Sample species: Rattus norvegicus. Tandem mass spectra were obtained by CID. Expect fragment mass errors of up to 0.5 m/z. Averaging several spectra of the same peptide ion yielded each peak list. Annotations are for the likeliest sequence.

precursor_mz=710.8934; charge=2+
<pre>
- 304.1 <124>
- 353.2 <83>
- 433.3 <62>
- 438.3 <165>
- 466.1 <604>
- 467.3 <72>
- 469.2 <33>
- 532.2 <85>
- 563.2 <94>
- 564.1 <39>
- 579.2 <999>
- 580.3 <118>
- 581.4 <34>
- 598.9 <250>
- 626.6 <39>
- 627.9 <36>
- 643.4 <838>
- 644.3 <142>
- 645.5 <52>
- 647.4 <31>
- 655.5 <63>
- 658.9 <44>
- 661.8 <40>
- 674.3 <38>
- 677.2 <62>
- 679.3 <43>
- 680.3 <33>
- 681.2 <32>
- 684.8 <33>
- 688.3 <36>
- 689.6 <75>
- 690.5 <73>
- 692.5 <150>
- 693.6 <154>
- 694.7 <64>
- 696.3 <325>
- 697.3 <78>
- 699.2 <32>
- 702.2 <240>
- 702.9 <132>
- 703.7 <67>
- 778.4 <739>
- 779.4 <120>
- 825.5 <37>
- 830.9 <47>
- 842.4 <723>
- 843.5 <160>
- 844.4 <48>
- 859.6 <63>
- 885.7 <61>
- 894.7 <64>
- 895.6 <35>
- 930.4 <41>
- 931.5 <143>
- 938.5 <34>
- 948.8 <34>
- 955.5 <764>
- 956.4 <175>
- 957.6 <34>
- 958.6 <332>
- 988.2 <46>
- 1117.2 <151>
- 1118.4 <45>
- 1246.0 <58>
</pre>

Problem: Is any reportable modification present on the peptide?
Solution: Yes: cyclisation to pyroglutamate on Q1.

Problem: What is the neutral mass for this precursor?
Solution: Computed: 1419.772 Da. Method: (m/z − 1.00728) × 2.

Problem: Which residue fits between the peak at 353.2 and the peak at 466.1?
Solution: The observed gap, 112.9, agrees with the residue mass of leucine or isoleucine (L/I), 113.1.

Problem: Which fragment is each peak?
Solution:
304.1: y2
433.3: y3
643.4: y5
842.4: y7
955.5: y8
563.2: y10(2+)
598.9: y11(2+)
655.5: y12(2+)
353.2: b4
466.1: b5
579.2: b6
778.4: b8
825.5: y7-NH3
938.5: y8-NH3
438.3: a5
467.3: b5 iso1
580.3: b6 iso1
644.3: y5 iso1
779.4: b8 iso1
843.5: y7 iso1
956.4: y8 iso1

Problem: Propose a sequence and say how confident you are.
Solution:
* Q[-17.0265]LAGILQAPLEER (99%)

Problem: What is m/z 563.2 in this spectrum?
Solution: The signal at m/z 563.2 is annotated y10(2+): the last 10 residues (GILQAPLEER), charge 2+.

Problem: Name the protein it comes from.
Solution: Vacuolar protein-sorting-associated protein 36 (Vps36, P0C0A2), residues 248 to 260.

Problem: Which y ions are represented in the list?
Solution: y2, y3, y5, y7, y8, y10, y11 and y12.